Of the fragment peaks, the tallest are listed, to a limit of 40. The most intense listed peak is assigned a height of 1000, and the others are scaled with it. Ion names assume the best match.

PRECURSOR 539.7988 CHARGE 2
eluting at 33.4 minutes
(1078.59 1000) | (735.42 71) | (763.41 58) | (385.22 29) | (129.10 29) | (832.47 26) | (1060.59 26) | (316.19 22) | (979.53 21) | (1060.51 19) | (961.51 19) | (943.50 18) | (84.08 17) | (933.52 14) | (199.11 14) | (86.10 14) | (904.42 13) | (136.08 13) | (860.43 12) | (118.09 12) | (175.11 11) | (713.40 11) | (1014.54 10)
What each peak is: 118.09 y1 +V | 316.19 y3 +PT | 385.22 b3 +RID | 763.41 b6 +KSY | 961.51 b8 +PT | 943.50 b8-18 | 735.42 a6 | 933.52 a8 | 1078.59 precursor | 84.08 imm K-17 | 86.10 imm L/I | 136.08 imm Y
Rank 1: RIDKSYPTV
Estimated confidence: fairly confident, 90%
Alternative assignments: none
Chemical formula: C48H79N13O15 | Monoisotopic mass: 1077.5819 Da | Precursor error: +1.1 ppm | Share of listed intensity explained: 87% | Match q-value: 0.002 | Measured neutral mass: 1077.583 Da | Order taken from the database: R1-D3, K4-Y6, P7-T8

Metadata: This one is from Homo sapiens. Experimental condition: run type: fraction series; strain: SK-N-MC expressing HLA-A*02:01; material: cells; health: Ewing sarcoma; treatment: untreated; extract: HLA class I peptides (bb7.2 immunoprecipitation); fraction: 4. Undigested sample; no protease applied. The data come from Orbitrap Fusion.